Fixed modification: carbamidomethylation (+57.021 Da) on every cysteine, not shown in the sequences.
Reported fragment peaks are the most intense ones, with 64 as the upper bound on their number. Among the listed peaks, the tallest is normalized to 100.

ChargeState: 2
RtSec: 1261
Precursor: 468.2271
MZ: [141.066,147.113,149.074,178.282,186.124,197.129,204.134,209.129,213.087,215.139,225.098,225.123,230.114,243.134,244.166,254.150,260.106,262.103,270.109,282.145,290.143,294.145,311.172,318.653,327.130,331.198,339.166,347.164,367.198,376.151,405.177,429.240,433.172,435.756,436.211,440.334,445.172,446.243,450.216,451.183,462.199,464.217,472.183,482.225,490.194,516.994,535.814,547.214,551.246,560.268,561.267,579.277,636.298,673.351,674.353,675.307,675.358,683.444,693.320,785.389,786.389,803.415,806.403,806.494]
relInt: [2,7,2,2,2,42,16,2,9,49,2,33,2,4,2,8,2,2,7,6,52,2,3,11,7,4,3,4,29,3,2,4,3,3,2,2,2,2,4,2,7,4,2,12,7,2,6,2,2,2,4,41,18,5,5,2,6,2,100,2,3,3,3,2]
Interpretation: ELGGPDYGK (0.99)
Mods: none | Theoretical neutral mass: 934.4396 Da | Error: +0.0 ppm | Backbone bonds with an ion: 8 of 8 | Residues the ladder does not order: none
Ion assignments: 147.113 y1, 186.124 y2-18, 204.134 y2, 213.087 int(PD), 215.139 a2, 225.123 b2-18, 243.134 b2, 270.109 int(GPD), 282.145 b3-18, 290.143 y5^2+, 318.653 y6^2+, 327.130 int(GGPD), 339.166 b4-18, 347.164 y7^2+, 367.198 y3, 376.151 int(PDY), 433.172 int(GPDY), 464.217 y4-18, 482.225 y4, 551.246 b6-18, 561.267 y5-18, 579.277 y5, 636.298 y6, 675.307 y7-18, 693.320 y7, 806.403 y8

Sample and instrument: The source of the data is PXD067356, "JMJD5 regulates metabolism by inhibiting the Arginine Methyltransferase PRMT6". Species listed for the study: Homo sapiens and Mus musculus. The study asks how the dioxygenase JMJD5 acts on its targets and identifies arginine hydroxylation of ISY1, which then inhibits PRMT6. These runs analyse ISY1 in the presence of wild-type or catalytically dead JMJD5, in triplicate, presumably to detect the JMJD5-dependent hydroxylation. Enzyme: trypsin. The spectra come from Orbitrap Fusion Lumos, and fragmentation was by HCD.